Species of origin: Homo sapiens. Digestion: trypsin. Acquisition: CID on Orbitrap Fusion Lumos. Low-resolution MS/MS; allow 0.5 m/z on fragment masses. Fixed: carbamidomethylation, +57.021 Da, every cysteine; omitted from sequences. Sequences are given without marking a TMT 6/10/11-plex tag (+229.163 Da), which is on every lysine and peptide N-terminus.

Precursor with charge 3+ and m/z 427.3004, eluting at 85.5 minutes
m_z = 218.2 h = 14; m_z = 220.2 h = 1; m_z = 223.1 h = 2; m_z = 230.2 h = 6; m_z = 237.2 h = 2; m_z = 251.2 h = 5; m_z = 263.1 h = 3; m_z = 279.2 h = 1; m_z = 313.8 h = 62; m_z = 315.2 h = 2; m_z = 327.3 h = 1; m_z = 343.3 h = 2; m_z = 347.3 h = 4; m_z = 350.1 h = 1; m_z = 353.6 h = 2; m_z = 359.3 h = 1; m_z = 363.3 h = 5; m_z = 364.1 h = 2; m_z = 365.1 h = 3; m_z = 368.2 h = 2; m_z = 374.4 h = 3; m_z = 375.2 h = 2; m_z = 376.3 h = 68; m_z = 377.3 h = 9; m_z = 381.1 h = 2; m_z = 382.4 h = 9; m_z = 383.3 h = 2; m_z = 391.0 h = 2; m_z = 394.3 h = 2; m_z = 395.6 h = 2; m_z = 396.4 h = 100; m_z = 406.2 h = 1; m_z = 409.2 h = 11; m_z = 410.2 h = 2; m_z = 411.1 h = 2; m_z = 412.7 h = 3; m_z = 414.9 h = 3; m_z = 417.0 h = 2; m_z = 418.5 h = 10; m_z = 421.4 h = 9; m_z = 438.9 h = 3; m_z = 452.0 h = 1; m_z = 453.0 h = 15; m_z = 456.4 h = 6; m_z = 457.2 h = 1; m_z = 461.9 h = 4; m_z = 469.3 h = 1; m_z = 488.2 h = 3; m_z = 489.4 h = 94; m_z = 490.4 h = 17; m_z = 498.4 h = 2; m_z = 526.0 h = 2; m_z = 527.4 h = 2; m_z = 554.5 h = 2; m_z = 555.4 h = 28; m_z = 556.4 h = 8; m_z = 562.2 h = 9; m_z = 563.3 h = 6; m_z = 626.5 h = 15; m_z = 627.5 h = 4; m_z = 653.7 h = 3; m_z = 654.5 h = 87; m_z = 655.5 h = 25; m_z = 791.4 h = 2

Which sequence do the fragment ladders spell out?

From precursor m/z 427.3004 and charge 3+, the neutral mass comes to 1278.879 Da.

The y ladder begins at 19.018 (water plus a proton) and is read from the C-terminus:
y1 376.3: +357.3 = K(+229.16)
y2 489.4: +113.1 = L/I
y3 626.5: +137.1 = H
What is left from the last y ion to MH+: 653.4 = a gap (residues unknown)

The b series is read from the N-terminus and starts from a proton (1.007):
b1 343.3: +342.3 = L/I with the terminal +229.16
b2 456.4: +113.1 = L/I
b3 555.4: +99.0 = V
b4 654.5: +99.1 = V
Mass difference, last b ion to MH+ minus H2O: 607.4 = a gap (residues unknown)

Answer: the peptide is ILVVHLK, with calculated mass 1278.879 Da. Caveat: nothing in these steps tells L from I.

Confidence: firm, 99%
Identified fragments: {"y1": 376.3, "y2": 489.4, "y3": 626.5, "y3^2": 313.8, "y4^2": 363.3, "y5^2": 412.7, "b1": 343.3, "b2": 456.4, "b3": 555.4, "b4": 654.5, "b5^2": 396.4, "b6^2": 453.0, "precursor-18^3": 421.4, "y1 isotope": 377.3, "b2 isotope": 457.2, "y2 isotope": 490.4, "b3 isotope": 556.4, "y3 isotope": 627.5, "b4 isotope": 655.5}